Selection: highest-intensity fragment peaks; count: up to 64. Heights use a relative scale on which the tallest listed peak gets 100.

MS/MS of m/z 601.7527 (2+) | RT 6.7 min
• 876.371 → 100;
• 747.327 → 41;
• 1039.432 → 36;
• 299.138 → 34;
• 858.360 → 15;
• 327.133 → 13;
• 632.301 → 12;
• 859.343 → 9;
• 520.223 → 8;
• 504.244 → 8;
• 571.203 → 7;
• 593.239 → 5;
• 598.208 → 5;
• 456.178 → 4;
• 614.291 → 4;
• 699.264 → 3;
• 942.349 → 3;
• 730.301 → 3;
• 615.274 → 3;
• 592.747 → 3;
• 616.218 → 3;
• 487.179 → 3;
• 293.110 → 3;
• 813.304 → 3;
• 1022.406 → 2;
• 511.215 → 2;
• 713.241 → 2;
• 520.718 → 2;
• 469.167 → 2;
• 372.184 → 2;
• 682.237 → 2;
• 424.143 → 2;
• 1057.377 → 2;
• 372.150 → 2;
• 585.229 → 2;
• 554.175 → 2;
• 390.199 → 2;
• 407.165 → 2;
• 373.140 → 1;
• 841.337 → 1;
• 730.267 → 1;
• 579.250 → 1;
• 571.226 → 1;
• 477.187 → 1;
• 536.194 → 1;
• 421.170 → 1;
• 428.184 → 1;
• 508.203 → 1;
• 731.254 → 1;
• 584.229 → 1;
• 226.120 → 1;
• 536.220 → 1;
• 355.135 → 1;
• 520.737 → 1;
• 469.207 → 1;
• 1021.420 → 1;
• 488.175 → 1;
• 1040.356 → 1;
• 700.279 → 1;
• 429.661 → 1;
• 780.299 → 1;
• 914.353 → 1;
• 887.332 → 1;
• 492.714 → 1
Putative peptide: YYEDQNENK (confident, 99%)
Mods: none
Elemental formula: C51H71N13O21
Matched intensity: 86%
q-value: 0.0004
Protein match: 1,3-beta-glucanosyltransferase (DAPK24_008890, A0AAV5R0Y8)
Location: 433-441
Taxon: Pichia kluyveri
Ions assigned: 876.371 (y7); 747.327 (y6); 1039.432 (y8); 299.138 (a2); 858.360 (y7-H2O); 327.133 (b2); 632.301 (y5); 859.343 (y7-NH3); 520.223 (y8²⁺); 504.244 (y4); 571.203 (b4); 593.239 (parent-NH3²⁺); 456.178 (b3); 614.291 (y5-H2O); 699.264 (b5); 942.349 (b7); 730.301 (y6-NH3); 615.274 (y5-NH3); 592.747 (parent-H2O²⁺); 487.179 (EDQN internal); 813.304 (b6); 1022.406 (y8-NH3); 511.215 (y8-H2O²⁺); 372.184 (y3-H2O); 682.237 (b5-NH3); 372.150 (QNE internal); 390.199 (y3); 428.184 (a3); 1021.420 (y8-H2O); 914.353 (a7)

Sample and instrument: The study covers Pichia kudriavzevii and Pichia kluyveri. Conditions of this sample: material: cells from culture; treatment: mono-culture. Proteins were cut into peptides with trypsin. Data acquired on timsTOF Pro.